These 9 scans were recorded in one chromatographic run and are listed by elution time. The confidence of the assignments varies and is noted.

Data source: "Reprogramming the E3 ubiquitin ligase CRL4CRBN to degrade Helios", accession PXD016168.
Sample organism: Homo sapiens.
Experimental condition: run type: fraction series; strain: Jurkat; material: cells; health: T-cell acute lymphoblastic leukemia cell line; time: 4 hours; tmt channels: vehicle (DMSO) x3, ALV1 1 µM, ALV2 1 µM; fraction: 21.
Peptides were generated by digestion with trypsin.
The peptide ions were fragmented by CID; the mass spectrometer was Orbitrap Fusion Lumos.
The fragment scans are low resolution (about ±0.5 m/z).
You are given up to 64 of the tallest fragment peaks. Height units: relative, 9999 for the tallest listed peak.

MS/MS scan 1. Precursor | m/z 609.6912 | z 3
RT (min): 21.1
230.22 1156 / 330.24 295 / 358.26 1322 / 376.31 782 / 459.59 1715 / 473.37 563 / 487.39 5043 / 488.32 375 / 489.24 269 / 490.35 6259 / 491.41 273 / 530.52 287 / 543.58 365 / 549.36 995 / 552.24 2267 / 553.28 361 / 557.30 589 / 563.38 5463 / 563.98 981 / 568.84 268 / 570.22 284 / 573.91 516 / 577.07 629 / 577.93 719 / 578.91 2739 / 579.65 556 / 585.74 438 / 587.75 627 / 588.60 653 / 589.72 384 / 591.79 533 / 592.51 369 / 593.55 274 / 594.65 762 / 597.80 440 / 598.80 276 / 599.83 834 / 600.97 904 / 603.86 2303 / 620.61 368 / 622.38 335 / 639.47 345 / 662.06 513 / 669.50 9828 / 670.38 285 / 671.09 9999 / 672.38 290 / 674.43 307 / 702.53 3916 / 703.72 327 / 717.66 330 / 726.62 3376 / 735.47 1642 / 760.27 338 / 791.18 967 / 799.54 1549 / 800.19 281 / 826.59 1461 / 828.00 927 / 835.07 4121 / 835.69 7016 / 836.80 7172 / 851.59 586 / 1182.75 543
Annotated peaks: a1 = 330.24 | b1 = 358.26 | y1 = 376.31 | y2-NH3 = 473.37 | b2 = 487.39 | b2 isotope = 488.32 | y2 = 490.35 | y2 isotope = 491.41 | y5²⁺ = 530.52 | b6²⁺ = 563.38 | y6²⁺ = 578.91 | precursor-H2O³⁺ = 603.86 | y7²⁺ = 622.38 | b8²⁺ = 669.50 | y8²⁺ = 671.09 | y4 = 702.53 | y4 isotope = 703.72 | b9²⁺ = 726.62 | y9²⁺ = 735.47
Potential peptides:
#1 (+229.16)-QEPSPK(+229.16)PN(+0.98)NK(+229.16), 0.98

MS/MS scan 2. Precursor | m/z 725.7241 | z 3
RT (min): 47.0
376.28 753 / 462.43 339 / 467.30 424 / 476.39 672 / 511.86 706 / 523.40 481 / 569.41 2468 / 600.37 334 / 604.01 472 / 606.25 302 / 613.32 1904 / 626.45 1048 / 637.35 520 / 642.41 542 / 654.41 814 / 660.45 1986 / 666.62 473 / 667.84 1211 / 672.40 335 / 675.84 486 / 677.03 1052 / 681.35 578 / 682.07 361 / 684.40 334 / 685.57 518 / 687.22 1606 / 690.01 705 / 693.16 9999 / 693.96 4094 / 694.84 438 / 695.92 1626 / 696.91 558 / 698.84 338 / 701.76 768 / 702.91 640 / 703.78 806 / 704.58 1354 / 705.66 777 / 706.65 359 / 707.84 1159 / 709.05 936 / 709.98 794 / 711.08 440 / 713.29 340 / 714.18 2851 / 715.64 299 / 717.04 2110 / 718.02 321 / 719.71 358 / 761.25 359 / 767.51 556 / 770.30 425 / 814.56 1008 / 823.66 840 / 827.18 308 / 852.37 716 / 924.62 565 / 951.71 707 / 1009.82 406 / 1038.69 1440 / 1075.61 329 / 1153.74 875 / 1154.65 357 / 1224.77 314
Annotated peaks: y1 = 376.28 | b6²⁺ = 476.39 | y2 = 523.40 | b8²⁺ = 569.41 | b3 = 600.37 | y9²⁺ = 613.32 | b9²⁺ = 626.45 | b10-H2O²⁺ = 667.84 | b10²⁺ = 677.03 | y10²⁺ = 681.35 | b5 = 814.56 | y5 = 823.66 | b13²⁺ = 827.18 | y6 = 924.62 | b6 = 951.71 | y7 = 1038.69 | y8 = 1153.74 | y8 isotope = 1154.65 | y9 = 1224.77
Potential peptides:
#1 (+229.16)-NQQITHAN(+0.98)NTVSNFK(+229.16), 0.90
#2 (+229.16)-NQQITHANN(+0.98)TVSNFK(+229.16), 0.05

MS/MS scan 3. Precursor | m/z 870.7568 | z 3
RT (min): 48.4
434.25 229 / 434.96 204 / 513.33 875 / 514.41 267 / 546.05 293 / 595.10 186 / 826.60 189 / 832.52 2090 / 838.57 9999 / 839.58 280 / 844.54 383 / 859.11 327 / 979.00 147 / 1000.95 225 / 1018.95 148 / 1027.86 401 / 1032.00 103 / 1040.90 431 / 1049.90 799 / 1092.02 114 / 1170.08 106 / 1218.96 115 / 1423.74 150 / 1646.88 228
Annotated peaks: y7²⁺ = 434.25 | y4 = 513.33 | y4 isotope = 514.41 | precursor-H3PO4³⁺ = 838.57 | b18-H3PO4²⁺ = 1000.95 | b18²⁺ = 1049.90
Potential peptides:
#1 (+229.16)-TSQC(+57.02)SSPSLSASPGS(+79.97)PTRPQIR, 0.40
#2 (+229.16)-TSQC(+57.02)SSPSLSAS(+79.97)PGSPTRPQIR, 0.10
#3 (+229.16)-TSQC(+57.02)SS(+79.97)PSLSASPGSPTRPQIR, 0.10

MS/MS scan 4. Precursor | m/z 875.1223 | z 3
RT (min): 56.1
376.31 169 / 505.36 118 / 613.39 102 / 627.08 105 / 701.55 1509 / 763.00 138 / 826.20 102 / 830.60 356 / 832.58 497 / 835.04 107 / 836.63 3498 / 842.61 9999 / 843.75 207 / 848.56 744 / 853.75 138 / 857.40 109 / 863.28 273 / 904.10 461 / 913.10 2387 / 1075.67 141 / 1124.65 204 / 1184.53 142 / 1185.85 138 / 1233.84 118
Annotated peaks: y4 = 701.55 | precursor-H3PO4³⁺ = 842.61 | b17-H3PO4²⁺ = 913.10
Potential peptides:
#1 (+229.16)-GSSPSIRPIQGSQGSSS(+79.97)PVEK(+229.16), 0.75
#2 (+229.16)-GSSPSIRPIQGSQGSS(+79.97)SPVEK(+229.16), 0.05

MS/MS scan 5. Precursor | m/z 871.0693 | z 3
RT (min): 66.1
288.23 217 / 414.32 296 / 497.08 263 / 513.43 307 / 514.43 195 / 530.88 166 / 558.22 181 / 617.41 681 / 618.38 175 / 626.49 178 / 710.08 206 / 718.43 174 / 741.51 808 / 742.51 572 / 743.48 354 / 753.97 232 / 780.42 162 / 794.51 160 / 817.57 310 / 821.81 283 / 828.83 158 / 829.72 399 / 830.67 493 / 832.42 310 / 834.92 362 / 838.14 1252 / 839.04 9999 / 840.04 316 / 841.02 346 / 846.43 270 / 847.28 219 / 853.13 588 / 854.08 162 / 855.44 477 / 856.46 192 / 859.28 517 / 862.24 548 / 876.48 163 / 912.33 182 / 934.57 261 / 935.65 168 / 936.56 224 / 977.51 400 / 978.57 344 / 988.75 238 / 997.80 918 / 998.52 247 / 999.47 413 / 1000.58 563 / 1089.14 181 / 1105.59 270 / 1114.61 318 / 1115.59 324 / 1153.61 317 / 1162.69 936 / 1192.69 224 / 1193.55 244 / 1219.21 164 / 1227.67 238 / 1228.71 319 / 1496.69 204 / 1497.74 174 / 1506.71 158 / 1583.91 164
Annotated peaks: y2 = 288.23 | y4-NH3 = 513.43 | y5 = 617.41 | y5 isotope = 618.38 | y13²⁺ = 710.08 | b4 = 718.43 | b12²⁺ = 817.57 | b5 = 832.42 | y9 = 977.51 | b16²⁺ = 997.80 | b7 = 1105.59 | y10 = 1114.61 | b8 = 1192.69 | b11 = 1496.69 | b11 isotope = 1497.74
Potential peptides:
#1 (+229.16)-QC(+57.02)SLNC(+57.02)ISSGC(+57.02)HTSGDSLELR picked at isotope +1, 0.90

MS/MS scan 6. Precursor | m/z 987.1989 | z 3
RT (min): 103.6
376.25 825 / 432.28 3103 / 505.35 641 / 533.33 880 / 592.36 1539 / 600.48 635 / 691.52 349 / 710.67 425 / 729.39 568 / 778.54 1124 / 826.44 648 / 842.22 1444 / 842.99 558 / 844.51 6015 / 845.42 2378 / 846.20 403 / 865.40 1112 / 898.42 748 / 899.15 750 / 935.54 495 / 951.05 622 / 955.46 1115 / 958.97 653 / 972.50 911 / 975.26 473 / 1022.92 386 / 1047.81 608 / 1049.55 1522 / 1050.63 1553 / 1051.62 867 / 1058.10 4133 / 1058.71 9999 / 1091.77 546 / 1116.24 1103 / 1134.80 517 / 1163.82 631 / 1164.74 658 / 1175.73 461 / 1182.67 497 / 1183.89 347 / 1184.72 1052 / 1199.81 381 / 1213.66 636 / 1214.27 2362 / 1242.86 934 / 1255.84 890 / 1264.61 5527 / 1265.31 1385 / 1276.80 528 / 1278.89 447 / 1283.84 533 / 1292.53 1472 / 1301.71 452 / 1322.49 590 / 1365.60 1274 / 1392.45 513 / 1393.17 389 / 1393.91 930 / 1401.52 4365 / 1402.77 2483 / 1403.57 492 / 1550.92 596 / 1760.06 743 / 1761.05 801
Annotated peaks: y1 = 376.25 | b2 = 432.28 | b3 = 533.33 | y3 = 592.36 | b9²⁺ = 600.48 | y4 = 691.52 | b5 = 729.39 | y5 = 778.54 | b6-H2O = 826.44 | b14²⁺ = 842.22 | b6 = 844.51 | b6 isotope = 845.42 | y6 = 865.40 | b16²⁺ = 955.46 | b18²⁺ = 1047.81 | y18-NH3²⁺ or y18-H2O²⁺ = 1049.55 | y8 = 1050.63 | y8 isotope = 1051.62 | y18²⁺ = 1058.10 | b20²⁺ = 1134.80 | y9 = 1163.82 | b9-NH3 = 1182.67 | b9 = 1199.81 | y21²⁺ = 1213.66 | y22²⁺ = 1264.61 | y10 = 1276.80 | b23²⁺ = 1292.53 | y15 = 1760.06 | y15 isotope = 1761.05
Potential peptides:
#1 (+229.16)-SDTPVDAQRPIGSEILGQSSVSEK(+229.16) picked at isotope +1, 0.95

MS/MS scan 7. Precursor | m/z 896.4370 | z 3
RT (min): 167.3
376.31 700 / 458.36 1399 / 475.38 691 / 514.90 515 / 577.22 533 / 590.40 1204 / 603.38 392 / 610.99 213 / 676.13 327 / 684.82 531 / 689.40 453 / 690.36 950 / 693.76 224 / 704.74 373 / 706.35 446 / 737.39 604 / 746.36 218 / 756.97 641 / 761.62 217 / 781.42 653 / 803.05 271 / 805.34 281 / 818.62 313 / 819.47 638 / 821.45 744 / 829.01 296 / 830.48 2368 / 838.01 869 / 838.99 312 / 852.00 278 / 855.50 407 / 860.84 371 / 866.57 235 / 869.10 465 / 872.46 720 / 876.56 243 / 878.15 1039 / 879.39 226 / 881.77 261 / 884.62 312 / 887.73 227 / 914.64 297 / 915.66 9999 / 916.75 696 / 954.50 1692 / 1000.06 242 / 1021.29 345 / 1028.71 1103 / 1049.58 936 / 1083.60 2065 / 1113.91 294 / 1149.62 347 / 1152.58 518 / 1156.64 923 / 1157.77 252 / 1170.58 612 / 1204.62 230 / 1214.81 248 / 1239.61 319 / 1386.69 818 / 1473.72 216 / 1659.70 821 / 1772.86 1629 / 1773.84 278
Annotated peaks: y1 = 376.31 | y2-NH3 or y6²⁺ = 458.36 | y2 = 475.38 | y7²⁺ = 514.90 | y3 = 590.40 | b10-H2O²⁺ = 684.82 | y4 = 689.40 | b10²⁺ = 693.76 | b11²⁺ = 737.39 | b12-H2O²⁺ = 756.97 | b13-H3PO4²⁺ = 781.42 | y13²⁺ = 803.05 | y5 = 818.62 | b13-H2O²⁺ = 821.45 | b13²⁺ = 830.48 | b14-H3PO4²⁺ = 838.01 | b5 = 855.50 | b14-H2O²⁺ = 878.15 | y6 = 915.66 | y6 isotope = 916.75 | b6 = 954.50 | b16²⁺ = 1000.06 | y7 = 1028.71 | b17²⁺ = 1049.58 | b7 = 1083.60 | b8-H2O = 1152.58 | b19²⁺ = 1156.64 | b8 = 1170.58 | y9 = 1214.81 | b9-H2O = 1239.61 | b10 = 1386.69 | b11 = 1473.72 | b13 = 1659.70 | b14 = 1772.86 | b14 isotope = 1773.84
Potential peptides:
#1 (+229.16)-SLS(+79.97)EEVESSESGELPEVDVK(+229.16), 0.70
#2 (+229.16)-S(+79.97)LSEEVESSESGELPEVDVK(+229.16), 0.25

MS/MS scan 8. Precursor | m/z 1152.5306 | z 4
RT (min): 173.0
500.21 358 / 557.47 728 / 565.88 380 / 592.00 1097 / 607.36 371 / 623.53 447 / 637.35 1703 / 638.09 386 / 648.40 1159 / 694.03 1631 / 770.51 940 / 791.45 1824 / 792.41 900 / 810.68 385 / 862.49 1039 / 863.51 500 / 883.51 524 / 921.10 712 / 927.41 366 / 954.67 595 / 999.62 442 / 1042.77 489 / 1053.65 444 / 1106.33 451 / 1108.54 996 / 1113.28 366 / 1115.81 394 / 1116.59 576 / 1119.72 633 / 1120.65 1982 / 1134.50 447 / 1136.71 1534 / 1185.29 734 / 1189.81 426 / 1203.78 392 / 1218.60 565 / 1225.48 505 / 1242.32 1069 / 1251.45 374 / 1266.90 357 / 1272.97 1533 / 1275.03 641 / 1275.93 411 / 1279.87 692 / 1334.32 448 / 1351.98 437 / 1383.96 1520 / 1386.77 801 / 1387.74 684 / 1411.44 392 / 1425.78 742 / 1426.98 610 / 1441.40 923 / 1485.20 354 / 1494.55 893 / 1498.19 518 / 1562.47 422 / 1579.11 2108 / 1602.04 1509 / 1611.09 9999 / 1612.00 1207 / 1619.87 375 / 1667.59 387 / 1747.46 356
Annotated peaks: b8²⁺ = 557.47 | y8²⁺ = 592.00 | y3 = 607.36 | b9²⁺ = 637.35 | a4 = 648.40 | b10²⁺ = 694.03 | y4 = 770.51 | b5 = 791.45 | b5 isotope = 792.41 | b6 = 862.49 | y5 = 883.51 | b14²⁺ = 921.10 | y6 = 954.67 | b7 = 999.62 | y7 = 1053.65 | y19²⁺ = 1189.81 | b32³⁺ = 1242.32 | y32³⁺ = 1272.97 | y23²⁺ = 1383.96 | b10 = 1386.77 | b10 isotope = 1387.74 | y11 = 1425.78 | y11 isotope = 1426.98 | y24²⁺ = 1441.40 | b24-H2O²⁺ = 1485.20 | b24²⁺ = 1494.55 | y26²⁺ = 1562.47 | y27²⁺ = 1611.09 | y13 = 1619.87 | y29²⁺ = 1747.46
Potential peptides:
#1 (+229.16)-VSMEDAHNC(+57.02)IPELDSETAM(+15.99)FSVYDGHGGEEVALYC(+57.02)AK(+229.16) picked at isotope +1, 0.99

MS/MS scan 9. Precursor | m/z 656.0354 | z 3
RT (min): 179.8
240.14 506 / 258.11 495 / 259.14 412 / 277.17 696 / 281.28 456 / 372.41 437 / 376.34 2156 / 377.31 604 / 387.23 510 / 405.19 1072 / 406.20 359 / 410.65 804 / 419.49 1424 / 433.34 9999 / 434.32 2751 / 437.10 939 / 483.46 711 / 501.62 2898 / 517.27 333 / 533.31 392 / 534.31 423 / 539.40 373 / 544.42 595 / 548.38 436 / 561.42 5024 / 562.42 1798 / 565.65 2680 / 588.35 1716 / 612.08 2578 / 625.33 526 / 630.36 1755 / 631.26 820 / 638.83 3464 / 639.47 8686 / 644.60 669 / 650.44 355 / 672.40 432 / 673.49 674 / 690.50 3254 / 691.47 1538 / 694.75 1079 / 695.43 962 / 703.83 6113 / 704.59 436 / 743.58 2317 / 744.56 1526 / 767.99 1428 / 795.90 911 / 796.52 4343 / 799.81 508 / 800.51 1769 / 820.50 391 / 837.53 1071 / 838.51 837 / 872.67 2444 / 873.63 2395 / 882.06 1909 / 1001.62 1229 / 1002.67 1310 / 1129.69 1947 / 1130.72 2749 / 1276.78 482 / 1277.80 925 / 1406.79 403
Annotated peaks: y3²⁺ = 281.28 | y1 = 376.34 | y1 isotope = 377.31 | y5²⁺ = 419.49 | y2 = 433.34 | y2 isotope = 434.32 | b6²⁺ = 437.10 | y6²⁺ = 483.46 | b7²⁺ = 501.62 | b3 = 517.27 | y3-NH3 = 544.42 | y3 = 561.42 | y3 isotope = 562.42 | b8²⁺ = 565.65 | b4 = 630.36 | b4 isotope = 631.26 | b9²⁺ = 638.83 | y4-H2O = 672.40 | y4-NH3 = 673.49 | y4 = 690.50 | y4 isotope = 691.47 | b10²⁺ = 703.83 | b5 = 743.58 | b12²⁺ = 795.90 | y5-NH3 = 820.50 | y5 = 837.53 | b6 = 872.67 | b7 = 1001.62 | b8 = 1129.69 | b9 = 1276.78
Potential peptides:
#1 (+229.16)-ISSLLEEQFQ(+0.98)QGK(+229.16), 0.90
#2 (+229.16)-ISSLLEEQFQQ(+0.98)GK(+229.16), 0.10